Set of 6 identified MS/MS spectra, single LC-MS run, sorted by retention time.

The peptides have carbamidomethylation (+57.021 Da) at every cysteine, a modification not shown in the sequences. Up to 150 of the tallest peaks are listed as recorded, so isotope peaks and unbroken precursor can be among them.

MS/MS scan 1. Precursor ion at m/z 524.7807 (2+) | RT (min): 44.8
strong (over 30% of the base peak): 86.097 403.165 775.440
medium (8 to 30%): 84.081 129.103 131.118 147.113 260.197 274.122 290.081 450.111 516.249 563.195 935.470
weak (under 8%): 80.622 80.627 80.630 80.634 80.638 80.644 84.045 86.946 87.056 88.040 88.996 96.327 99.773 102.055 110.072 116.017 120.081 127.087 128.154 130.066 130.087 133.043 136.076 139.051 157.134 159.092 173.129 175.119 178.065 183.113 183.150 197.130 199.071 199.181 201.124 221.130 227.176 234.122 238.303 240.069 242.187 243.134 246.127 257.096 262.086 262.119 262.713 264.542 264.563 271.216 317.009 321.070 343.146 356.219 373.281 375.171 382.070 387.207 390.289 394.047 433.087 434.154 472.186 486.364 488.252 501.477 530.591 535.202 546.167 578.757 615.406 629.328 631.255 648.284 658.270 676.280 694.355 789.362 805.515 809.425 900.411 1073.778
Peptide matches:
#1 LCCELILK 99%
Labelled peaks: immonium E-H2O = 84.045, immonium K-NH3 = 84.081, immonium L/I = 86.097, immonium E = 102.055, y1-H2O = 129.103, y1-NH3 = 130.087, immonium C(cam) = 133.043, y1 = 147.113, internal-LI-CO = 199.181, internal-LI = 227.176, y2-H2O = 242.187, internal-EL = 243.134, a2 = 246.127, y2 = 260.197, internal-CE-CO = 262.086, b2 = 274.122, internal-CE = 290.081, internal-CC = 321.070, internal-ELI = 356.219, y3 = 373.281, internal-CEL = 403.165, b3 = 434.154, internal-CCE = 450.111, y4 = 486.364, internal-CELI = 516.249, a4 = 535.202, b4 = 563.195, y5 = 615.406, a5 = 648.284, b5-H2O = 658.270, b5 = 676.280, y6 = 775.440, b6 = 789.362, y7 = 935.470

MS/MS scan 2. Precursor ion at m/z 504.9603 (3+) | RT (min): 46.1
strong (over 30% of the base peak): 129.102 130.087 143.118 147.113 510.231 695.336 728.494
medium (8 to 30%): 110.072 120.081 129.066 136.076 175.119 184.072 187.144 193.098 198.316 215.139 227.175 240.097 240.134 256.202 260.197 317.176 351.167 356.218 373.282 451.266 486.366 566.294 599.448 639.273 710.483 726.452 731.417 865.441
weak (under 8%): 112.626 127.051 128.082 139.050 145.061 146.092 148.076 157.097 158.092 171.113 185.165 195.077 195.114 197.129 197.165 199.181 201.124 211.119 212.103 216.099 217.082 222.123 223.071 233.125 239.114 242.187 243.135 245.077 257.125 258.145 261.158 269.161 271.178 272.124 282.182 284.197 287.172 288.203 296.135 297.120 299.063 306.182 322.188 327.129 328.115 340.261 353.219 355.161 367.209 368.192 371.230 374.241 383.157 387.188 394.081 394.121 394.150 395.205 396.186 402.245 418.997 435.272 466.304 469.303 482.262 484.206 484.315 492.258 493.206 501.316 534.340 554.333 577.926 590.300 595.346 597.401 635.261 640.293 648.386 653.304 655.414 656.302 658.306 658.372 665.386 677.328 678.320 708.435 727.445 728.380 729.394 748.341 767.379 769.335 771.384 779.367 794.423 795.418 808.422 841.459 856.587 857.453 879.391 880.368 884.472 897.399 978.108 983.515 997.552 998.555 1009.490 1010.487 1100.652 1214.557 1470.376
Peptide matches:
#1 QQGVDEKEILLLK 99%
Labelled peaks: y1-H2O = 129.102, y1-NH3 = 130.087, y1 = 147.113, y3^2+ = 187.144, b2-H2O = 239.114, b2-NH3 = 240.097, y2-H2O = 242.187, b2 = 257.125, y2 = 260.197, internal-GVD = 272.124, b3-H2O = 296.135, b3-NH3 = 297.120, internal-ILL = 340.261, internal-KEI-H2O = 353.219, internal-EIL = 356.218, internal-KEI = 371.230, y3 = 373.282, internal-EKE = 387.188, b4-H2O = 395.205, b4-NH3 = 396.186, internal-EILL = 469.303, y8-H2O^2+ = 484.315, y4 = 486.366, b5-H2O = 510.231, y5 = 599.448, b6-H2O = 639.273, y6-H2O = 710.483, y6 = 728.494, y7 = 856.587, b8-NH3 = 897.399, b9-H2O = 1009.490, b9-H2O iso1 = 1010.487, y9 = 1100.652

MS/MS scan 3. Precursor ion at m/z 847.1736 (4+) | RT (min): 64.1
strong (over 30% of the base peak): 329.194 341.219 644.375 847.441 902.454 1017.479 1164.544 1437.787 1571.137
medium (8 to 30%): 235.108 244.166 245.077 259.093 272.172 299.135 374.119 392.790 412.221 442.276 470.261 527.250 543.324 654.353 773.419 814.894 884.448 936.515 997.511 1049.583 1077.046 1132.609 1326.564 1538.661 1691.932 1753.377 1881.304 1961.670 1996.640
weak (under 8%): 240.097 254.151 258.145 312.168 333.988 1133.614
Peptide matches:
#1 KIVEHTDLLTSSLPSNLDEEFDEETTIGPR 90%
Labelled peaks: internal-DE = 245.077, internal-EE = 259.093, y2 = 272.172, internal-PSN = 299.135, y3-NH3 = 312.168, y3 = 329.194, internal-DEE = 374.119, b7^2+ = 412.221, y4 = 442.276, y5 = 543.324, y6 = 644.375, b12-NH3^2+ = 654.353, y7 = 773.419, y8-H2O = 884.448, y8 = 902.454, b8 = 936.515, y9 = 1017.479, b9 = 1049.583, y10 = 1164.544, b13 = 1437.787

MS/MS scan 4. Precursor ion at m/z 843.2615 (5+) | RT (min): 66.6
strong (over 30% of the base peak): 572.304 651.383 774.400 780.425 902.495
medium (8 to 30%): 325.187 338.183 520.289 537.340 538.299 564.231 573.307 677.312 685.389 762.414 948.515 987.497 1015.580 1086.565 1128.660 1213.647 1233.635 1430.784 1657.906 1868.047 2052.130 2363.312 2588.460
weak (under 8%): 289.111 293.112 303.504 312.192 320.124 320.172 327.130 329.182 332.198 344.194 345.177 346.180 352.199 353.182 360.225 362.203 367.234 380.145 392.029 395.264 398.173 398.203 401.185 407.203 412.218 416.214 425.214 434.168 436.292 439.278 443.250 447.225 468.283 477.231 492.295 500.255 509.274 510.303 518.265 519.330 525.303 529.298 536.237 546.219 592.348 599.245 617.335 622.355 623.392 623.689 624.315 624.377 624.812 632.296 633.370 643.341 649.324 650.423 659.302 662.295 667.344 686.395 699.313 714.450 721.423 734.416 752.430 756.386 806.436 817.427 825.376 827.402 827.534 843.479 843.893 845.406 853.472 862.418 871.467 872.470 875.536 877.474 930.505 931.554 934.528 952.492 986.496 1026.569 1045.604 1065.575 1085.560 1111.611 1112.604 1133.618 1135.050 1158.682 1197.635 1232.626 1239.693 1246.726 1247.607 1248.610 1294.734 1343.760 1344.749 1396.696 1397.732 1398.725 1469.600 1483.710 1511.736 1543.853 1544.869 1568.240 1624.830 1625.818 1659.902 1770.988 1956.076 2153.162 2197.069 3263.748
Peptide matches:
#1 SHISLLEPAPSSYELPKPLTPSPINISSQLIKPSLDQSK 99%
Labelled peaks: internal-YE = 293.112, internal-PLT = 312.192, b3-H2O = 320.172, internal-PIN = 325.187, internal-SQL = 329.182, b3 = 338.183, y3-H2O = 344.194, y3-NH3 = 345.177, internal-PAPS = 353.182, y3 = 362.203, internal-SYE = 380.145, b4-H2O = 407.203, internal-SPIN = 412.218, internal-ISSQ = 416.214, b4 = 425.214, internal-LPKP = 436.292, internal-SLLE = 443.250, internal-ELPK = 468.283, y4 = 477.231, internal-PSPIN = 509.274, a5 = 510.303, b5-H2O = 520.289, internal-PINIS = 525.303, internal-PKPLT = 537.340, b5 = 538.299, internal-PSSYE = 564.231, y5-H2O = 572.304, y5-H2O iso1 = 573.307, b17^3+ = 617.335, internal-PSPINI = 622.355, b6-H2O = 633.370, b6 = 651.383, internal-PSSYEL = 677.312, a7 = 752.430, b7-H2O = 762.414, y7 = 774.400, b7 = 780.425, b8 = 877.474, y8 = 902.495, b9-H2O = 930.505, y17^2+ = 934.528, b9 = 948.515, y9 = 1015.580, y19^2+ = 1026.569, y31^3+ = 1112.604, y10 = 1128.660, y11-NH3 = 1239.693, y24^2+ = 1294.734, y12 = 1343.760, y13 = 1430.784, b14 = 1511.736, y14 = 1543.853, y14 iso1 = 1544.869, b15 = 1624.830, y15 = 1657.906, y31-NH3^2+ = 1659.902, y16 = 1770.988, y17 = 1868.047, y19 = 2052.130, y20 = 2153.162, y22 = 2363.312, y24 = 2588.460

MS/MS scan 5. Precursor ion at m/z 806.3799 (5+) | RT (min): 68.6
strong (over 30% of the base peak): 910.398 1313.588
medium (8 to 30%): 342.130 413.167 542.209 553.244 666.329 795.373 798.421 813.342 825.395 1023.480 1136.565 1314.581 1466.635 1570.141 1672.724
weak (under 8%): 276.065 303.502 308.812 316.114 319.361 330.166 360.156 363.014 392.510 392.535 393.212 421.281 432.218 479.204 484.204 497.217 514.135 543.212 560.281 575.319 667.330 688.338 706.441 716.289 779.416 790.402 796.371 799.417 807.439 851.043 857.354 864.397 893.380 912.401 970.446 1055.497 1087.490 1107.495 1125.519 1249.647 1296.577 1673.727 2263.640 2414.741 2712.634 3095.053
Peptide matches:
#1 LLPPPTCIEDIPEDAESVELHPFDPEFDHQQQER 90%
Labelled peaks: internal-EDA = 316.114, internal-PED = 342.130, internal-PFD = 360.156, internal-PPPT = 393.212, internal-PEDA = 413.167, b4 = 421.281, y3 = 432.218, internal-HPFD = 497.217, internal-PEDAE = 542.209, internal-PEDAE iso1 = 543.212, internal-PPPTC = 553.244, y4 = 560.281, internal-PPPTCI = 666.329, internal-PPPTCI iso1 = 667.330, y5 = 688.338, internal-PTCIED = 716.289, b7 = 779.416, y6 = 825.395, y8 = 1087.490, b10 = 1136.565, b11 = 1249.647, y10 = 1313.588, y10 iso1 = 1314.581, y13 = 1672.724, y13 iso1 = 1673.727

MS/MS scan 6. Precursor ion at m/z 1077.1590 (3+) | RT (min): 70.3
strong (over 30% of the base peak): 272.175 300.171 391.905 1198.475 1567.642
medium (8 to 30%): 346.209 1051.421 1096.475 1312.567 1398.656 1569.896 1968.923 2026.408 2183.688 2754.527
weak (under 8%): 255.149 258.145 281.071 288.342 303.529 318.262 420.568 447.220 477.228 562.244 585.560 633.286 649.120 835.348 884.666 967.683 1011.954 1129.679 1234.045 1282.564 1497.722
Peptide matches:
#1 WIVPEDYNHVQAEVTHLFSESDADQDGK 90%
Labelled peaks: a2 = 272.175, b2 = 300.171, y4 = 447.220, y5 = 562.244, y6 = 633.286, y8 = 835.348, y10 = 1051.421, y11 = 1198.475

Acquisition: Species: Schistosoma mansoni. Experimental condition: material: esophageal fragment; time: adult, 45 days after mouse infection. Proteins were proteolysed with trypsin.